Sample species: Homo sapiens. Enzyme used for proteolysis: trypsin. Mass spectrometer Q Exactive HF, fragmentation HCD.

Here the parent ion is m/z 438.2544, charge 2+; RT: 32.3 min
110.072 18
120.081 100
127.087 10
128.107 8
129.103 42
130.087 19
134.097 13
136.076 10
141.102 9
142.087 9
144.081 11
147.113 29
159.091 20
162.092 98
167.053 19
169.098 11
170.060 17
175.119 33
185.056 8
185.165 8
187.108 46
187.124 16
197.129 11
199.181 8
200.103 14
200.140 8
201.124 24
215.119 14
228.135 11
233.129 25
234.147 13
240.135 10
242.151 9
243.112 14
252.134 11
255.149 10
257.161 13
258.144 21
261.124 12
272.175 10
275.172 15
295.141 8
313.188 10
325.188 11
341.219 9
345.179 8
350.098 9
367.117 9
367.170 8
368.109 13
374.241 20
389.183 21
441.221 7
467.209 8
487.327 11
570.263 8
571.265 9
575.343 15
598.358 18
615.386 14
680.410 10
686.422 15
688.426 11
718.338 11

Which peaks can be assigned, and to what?
147.113 = y1, 275.172 = y2, 374.241 = y3, 487.327 = y4, 615.386 = y5, 686.422 = y6, 261.124 = b2, 389.183 = b3, 129.103 = y1-H2O, 130.087 = y1-NH3, 257.161 = y2-H2O, 258.144 = y2-NH3, 598.358 = y5-NH3, 243.112 = b2-H2O, 162.092 = a1, 233.129 = a2, 200.103 = int. AQ, 200.140 = int. VQ-CO, 228.135 = int. VQ, 242.151 = int. QI, 313.188 = int. AQI, 341.219 = int. QIV, 120.081 = immonium F

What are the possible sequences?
{"(ac)-FAQIVQK": 0.90}

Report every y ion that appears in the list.
y1, y2, y3, y4, y5 and y6.

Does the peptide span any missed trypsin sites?
There are none.

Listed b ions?
b2 and b3.